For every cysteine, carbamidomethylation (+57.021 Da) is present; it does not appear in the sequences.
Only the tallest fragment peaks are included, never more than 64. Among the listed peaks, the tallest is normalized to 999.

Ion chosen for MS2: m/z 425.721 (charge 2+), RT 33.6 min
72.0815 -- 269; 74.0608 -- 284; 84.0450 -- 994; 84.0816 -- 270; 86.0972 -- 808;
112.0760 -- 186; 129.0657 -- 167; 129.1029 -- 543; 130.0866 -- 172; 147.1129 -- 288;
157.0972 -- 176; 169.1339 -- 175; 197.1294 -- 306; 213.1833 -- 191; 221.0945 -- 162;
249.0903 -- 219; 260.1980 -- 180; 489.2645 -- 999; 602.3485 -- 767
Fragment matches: imm. T at 74.0608, imm. K-NH3 at 84.0816, imm. L/I at 86.0972, y(1)-H2O at 129.1029, y(1)-NH3 at 130.0866, y(1) at 147.1129, a(2) at 221.0945, b(2) at 249.0903, y(2) at 260.1980, y(4) at 489.2645, y(5) at 602.3485
ID: M(+15.99)TLDNLK
How sure: very strong, 99%
Molecular formula: C35H63N9O13S
Calculated mass: 849.4266 Da
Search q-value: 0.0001
Order not shown by the fragments: M1-T2, D4-N5

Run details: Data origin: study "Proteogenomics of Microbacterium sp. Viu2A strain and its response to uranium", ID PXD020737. Sample from Microbacterium sp. Experimental condition: strain: Viu2A. Digest: trypsin. Acquisition instrument: Q Exactive HF.